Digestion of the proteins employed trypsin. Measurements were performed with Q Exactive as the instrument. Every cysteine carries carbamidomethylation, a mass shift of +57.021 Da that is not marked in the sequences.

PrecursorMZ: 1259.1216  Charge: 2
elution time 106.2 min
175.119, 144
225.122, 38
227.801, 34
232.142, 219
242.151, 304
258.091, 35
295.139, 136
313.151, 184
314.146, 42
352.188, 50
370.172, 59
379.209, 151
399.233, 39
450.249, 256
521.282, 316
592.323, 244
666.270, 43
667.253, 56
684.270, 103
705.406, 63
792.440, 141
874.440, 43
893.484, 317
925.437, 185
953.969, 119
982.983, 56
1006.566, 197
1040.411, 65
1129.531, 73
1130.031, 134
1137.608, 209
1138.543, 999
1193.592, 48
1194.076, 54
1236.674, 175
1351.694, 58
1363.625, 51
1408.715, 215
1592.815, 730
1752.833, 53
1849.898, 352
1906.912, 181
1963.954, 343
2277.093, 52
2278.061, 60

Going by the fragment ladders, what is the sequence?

The uncharged mass of the precursor at m/z 1259.1216 (2+) is 2516.229 Da.

y ions: C-terminus first, starting mass water plus a proton (19.018):
y1 175.119: +156.101 = R
y2 232.142: +57.023 = G
y3 379.209: +147.067 = F
y4 450.249: +71.040 = A
y5 521.282: +71.033 = A
y6 592.323: +71.041 = A
y7 705.406: +113.083 = L/I
y8 792.440: +87.034 = S
y9 893.484: +101.044 = T
y10 1006.566: +113.082 = L/I
y11 1137.608: +131.042 = M
y12 1236.674: +99.066 = V
y13 1351.694: +115.020 = D
y14 1408.715: +57.021 = G
y16 1592.815: +184.100 = perhaps P + S (order unknown)
y17 1752.833: +160.018 = C(+57.02)
y18 1849.898: +97.065 = P
y19 1906.912: +57.014 = G
Step from the last y ion to MH+: 610.32 = a gap of unknown composition

Starting from a proton (1.007), the b series reads from the N-terminus:
b2 242.151: +241.144 = perhaps L/I + Q (order unknown)
b? 925.437: +683.286 = a gap of unknown composition

b 242.151 plus y 1906.912 differs from the neutral mass plus two protons by 369.18 = a gap of unknown composition

That gives [gap 241.144][gap 369.18]GPC[gap 184.100]GDVMLTSLAAAFGR; these steps do not settle the rest. I and L are not distinguished.

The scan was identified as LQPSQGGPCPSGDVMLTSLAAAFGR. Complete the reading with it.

241.144 = LQ (calculated 241.143)
369.18 = PSQG (calculated 369.165)
184.100 = PS (calculated 184.085)
Its calculated mass is 2516.215 Da, and the precursor gives 2516.229.

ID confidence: 0.99
Peak identities: y23++ at 1138.543, y16+ at 1592.815, y18+ at 1849.898, y20+ at 1963.954, y9+ at 893.484, y5+ at 521.282, b2+ at 242.151, y4+ at 450.249, y6+ at 592.323, y2+ at 232.142, y14+ at 1408.715, y11+ at 1137.608, y10+ at 1006.566, b9+ at 925.437, int QPS at 313.151, y19+ at 1906.912, y12+ at 1236.674, y3+ at 379.209, y1+ at 175.119, y8+ at 792.440, int QPS-H2O at 295.139, y23-NH3++ at 1130.031, y19++ at 953.969, y23-H2O++ at 1129.531, y7+ at 705.406, int PSQG at 370.172, y13+ at 1351.694, y24-NH3++ at 1194.076, y17+ at 1752.833, b2-NH3+ at 225.122, int PC at 258.091